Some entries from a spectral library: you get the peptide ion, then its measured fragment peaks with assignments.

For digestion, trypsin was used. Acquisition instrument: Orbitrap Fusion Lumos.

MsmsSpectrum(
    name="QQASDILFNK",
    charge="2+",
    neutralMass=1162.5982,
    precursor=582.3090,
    mz=[110.072, 120.081, 129.066, 129.103, 130.066, 130.087, 136.076, 143.118, 146.093, 147.113, 159.113, 171.114, 173.094, 173.129, 175.120, 185.166, 187.109, 201.088, 201.125, 204.135, 212.104, 215.140, 219.150, 226.120, 239.115, 240.099, 244.132, 247.145, 261.158, 271.179, 295.146, 311.137, 318.183, 334.178, 402.238, 408.228, 495.190, 512.214, 513.203, 521.313, 561.306, 564.792, 565.316, 573.307, 616.328, 625.300, 634.397, 646.358, 730.414, 738.381, 744.392, 747.408, 749.423, 829.485, 836.457, 846.473, 885.457, 891.463, 907.497, 962.495, 977.485, 992.487, 993.544, 994.534],
    intensity=[12, 81, 21, 72, 22, 15, 46, 38, 12, 40, 35, 37, 14, 19, 52, 14, 17, 15, 18, 11, 21, 14, 28, 19, 11, 60, 22, 12, 49, 16, 18, 34, 32, 14, 22, 44, 11, 22, 17, 38, 13, 15, 20, 94, 16, 26, 20, 44, 21, 36, 15, 100, 22, 15, 47, 32, 15, 15, 49, 20, 27, 12, 23, 17],
    annotation=["", "imm. F", "", "y1-H2O", "", "y1-NH3", "", "", "", "y1", "", "", "", "", "", "", "", "", "", "", "", "", "", "", "b2-H2O", "b2-NH3", "y2-NH3", "", "y2", "", "", "b3-NH3", "", "", "", "y3", "", "b5-H2O", "b5-NH3", "y4", "", "", "", "precursor-H2O 2+", "", "b6-H2O", "y5", "", "", "b7-H2O", "", "", "y6", "", "y7", "", "b8-H2O", "", "y8", "", "", "", "", ""]
)
Confidence: confident

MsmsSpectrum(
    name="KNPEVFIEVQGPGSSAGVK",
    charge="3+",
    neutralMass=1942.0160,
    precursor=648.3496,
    mz=[159.093, 171.114, 173.129, 175.119, 185.166, 187.108, 197.130, 199.109, 201.125, 211.109, 212.103, 215.140, 226.120, 227.104, 228.135, 233.166, 242.189, 243.138, 263.141, 267.111, 326.174, 351.695, 390.207, 404.149, 435.230, 461.276, 548.300, 562.291, 562.791, 568.312, 591.329, 605.328, 617.340, 628.343, 630.323, 631.313, 639.333, 683.814, 698.357, 702.385, 715.382, 732.367, 741.375, 759.406, 775.413, 794.369, 811.436, 828.466, 831.548, 832.546, 845.438, 858.448, 870.441, 887.466, 898.479, 940.470, 957.513, 986.529, 1029.567, 1049.532, 1053.558, 1056.586, 1115.572, 1158.605],
    intensity=[9, 6, 7, 13, 8, 6, 7, 8, 18, 7, 6, 14, 7, 12, 9, 6, 6, 12, 8, 13, 10, 18, 7, 12, 14, 7, 10, 7, 13, 18, 7, 19, 7, 7, 9, 7, 10, 9, 7, 54, 50, 8, 6, 100, 8, 6, 9, 26, 7, 19, 9, 10, 34, 23, 10, 11, 59, 10, 28, 7, 17, 15, 7, 14],
    annotation=["", "", "", "", "", "", "", "int PE-CO", "", "", "int NP", "int IE-CO", "b2-NH3", "int PE", "int VQ", "", "", "int IE", "", "", "int PEV", "y8 2+", "int FIE", "", "y10-H2O 2+", "y5", "y6", "", "", "b5", "", "y7", "", "", "", "", "", "", "b6-NH3", "y8", "b6", "", "", "y9", "", "", "b7-NH3", "b7", "", "", "", "", "y10-NH3", "y10", "", "b8-NH3", "b8", "y11", "", "", "", "b9", "y12", ""]
)
Confidence: confident

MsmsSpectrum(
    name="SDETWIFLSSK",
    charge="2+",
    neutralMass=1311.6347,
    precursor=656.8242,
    mz=[120.081, 129.102, 130.065, 130.086, 136.076, 147.113, 157.061, 157.134, 159.092, 173.129, 175.072, 175.119, 185.092, 185.165, 187.145, 199.181, 201.124, 203.067, 207.113, 213.160, 215.139, 223.108, 227.177, 228.134, 229.119, 230.082, 233.166, 234.146, 242.151, 245.077, 249.160, 251.106, 261.161, 277.122, 321.178, 328.190, 332.112, 415.148, 434.262, 502.246, 502.750, 581.332, 624.309, 694.418, 712.440, 724.383, 740.398, 757.432, 758.440, 760.441, 776.409, 794.389, 809.424, 819.400, 844.469, 870.517, 871.526, 880.497, 966.471, 981.541, 984.606, 1060.538, 1061.545, 1110.590],
    intensity=[100, 81, 24, 27, 86, 55, 31, 14, 58, 24, 23, 56, 16, 24, 24, 25, 42, 52, 17, 14, 21, 74, 15, 15, 35, 29, 19, 23, 17, 19, 14, 17, 21, 16, 45, 38, 24, 18, 31, 21, 25, 61, 25, 65, 19, 14, 21, 30, 36, 17, 14, 15, 14, 14, 24, 17, 30, 62, 19, 48, 19, 17, 28, 31],
    annotation=["imm. F", "y1-H2O", "", "y1-NH3", "", "y1", "", "", "imm. W", "", "a2", "", "", "", "", "", "", "b2", "", "", "", "", "", "", "", "", "", "y2", "", "", "", "", "", "", "y3", "", "b3", "b4-H2O", "y4", "", "", "y5", "", "y6", "", "", "", "", "", "", "", "", "", "", "", "", "", "y7", "", "y8", "", "", "", "y9"]
)
Confidence: probable

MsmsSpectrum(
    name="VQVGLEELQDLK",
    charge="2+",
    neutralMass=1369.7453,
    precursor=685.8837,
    mz=[120.081, 129.102, 130.065, 130.086, 136.076, 143.082, 147.113, 173.129, 175.119, 183.113, 183.149, 185.165, 191.085, 199.181, 200.140, 201.124, 211.108, 213.089, 213.160, 215.140, 219.081, 227.176, 228.135, 243.135, 249.124, 254.151, 260.198, 265.087, 278.117, 294.181, 296.198, 314.210, 327.248, 352.120, 372.189, 486.219, 488.291, 524.273, 600.316, 616.369, 619.300, 627.357, 695.370, 745.411, 754.361, 807.359, 829.444, 831.416, 851.457, 874.454, 895.417, 917.433, 920.435, 958.485, 975.503, 981.497, 987.519, 1031.467, 1044.561, 1057.551, 1110.542, 1143.624, 1144.568, 1257.652],
    intensity=[43, 59, 23, 19, 55, 28, 33, 18, 27, 17, 15, 21, 56, 69, 12, 32, 28, 12, 22, 15, 46, 50, 100, 17, 18, 22, 18, 24, 12, 15, 27, 13, 14, 13, 13, 13, 14, 12, 21, 12, 18, 12, 13, 16, 29, 12, 90, 14, 12, 26, 13, 20, 17, 41, 12, 12, 12, 44, 69, 31, 15, 73, 50, 12],
    annotation=["", "y1-H2O", "", "y1-NH3", "", "", "y1", "", "", "", "", "", "", "", "a2", "", "b2-NH3", "", "", "", "", "", "b2", "", "", "", "y2", "", "", "", "", "", "", "", "", "int ELQD", "", "", "", "y5", "", "", "", "y6", "", "", "", "", "b8-NH3", "y7", "", "", "", "", "", "", "", "", "y9", "", "", "y10", "", ""]
)
Confidence: confident

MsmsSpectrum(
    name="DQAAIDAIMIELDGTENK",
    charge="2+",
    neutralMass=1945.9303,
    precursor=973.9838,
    mz=[175.091, 175.120, 201.124, 203.086, 204.135, 216.099, 227.067, 229.119, 242.151, 244.094, 258.146, 261.158, 298.104, 300.157, 305.184, 315.132, 316.170, 325.189, 369.144, 371.195, 386.169, 431.198, 442.230, 472.257, 499.254, 509.276, 531.276, 548.271, 572.231, 614.285, 656.344, 663.296, 685.321, 770.387, 776.382, 798.409, 887.412, 905.425, 913.502, 959.503, 964.479, 980.525, 981.527, 1018.508, 1074.551, 1127.594, 1128.598, 1149.549, 1160.544, 1199.629, 1230.644, 1262.638, 1270.632, 1293.651, 1314.653, 1333.672, 1415.717, 1430.685, 1448.698, 1501.737, 1502.737, 1561.788, 1632.824, 1703.862],
    intensity=[24, 13, 13, 45, 10, 14, 11, 11, 25, 80, 15, 17, 10, 16, 12, 100, 13, 15, 17, 14, 62, 10, 10, 10, 12, 27, 15, 61, 12, 10, 20, 26, 25, 23, 34, 15, 15, 45, 12, 12, 14, 77, 87, 44, 11, 19, 24, 76, 11, 21, 14, 36, 10, 19, 19, 27, 15, 10, 68, 12, 25, 33, 14, 11],
    annotation=["", "", "int ID-CO", "", "", "a2", "b2-NH3", "int ID", "", "b2", "", "y2", "b3-NH3", "int AID", "", "b3", "int AIM", "", "b4-NH3", "int AAID", "b4", "int DAIM", "", "", "b5", "", "", "y5", "", "b6", "", "y6", "b7", "", "y7", "b8", "y8-H2O", "y8", "", "", "", "", "", "y9", "", "", "", "y10", "", "", "", "y11", "", "", "", "y12", "", "y13-H2O", "y13", "", "", "y14", "y15", "y16"]
)
Confidence: probable

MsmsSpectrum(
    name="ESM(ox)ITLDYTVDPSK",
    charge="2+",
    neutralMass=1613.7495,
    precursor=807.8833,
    mz=[136.076, 147.113, 175.119, 178.303, 197.130, 197.948, 199.182, 201.124, 213.263, 215.141, 216.099, 228.135, 233.164, 241.081, 287.137, 304.113, 328.097, 331.199, 346.107, 364.117, 418.266, 431.191, 446.225, 472.290, 490.968, 525.069, 542.229, 545.285, 560.241, 874.438, 883.692, 924.431, 957.434, 1037.519, 1085.490, 1138.565, 1251.648, 1353.648],
    intensity=[24, 28, 21, 31, 17, 12, 15, 21, 13, 14, 39, 16, 18, 14, 26, 17, 48, 98, 51, 28, 14, 21, 24, 17, 16, 16, 24, 19, 21, 41, 16, 36, 21, 50, 30, 100, 27, 20],
    annotation=["imm. Y", "y1", "", "", "int IT-H2O", "", "", "int TV", "", "int IT", "", "", "", "", "", "", "", "y3", "b3-H2O", "b3", "", "", "y4", "", "", "", "", "", "b5-H2O", "", "", "y8", "", "y9", "", "y10", "y11", ""]
)
Confidence: confident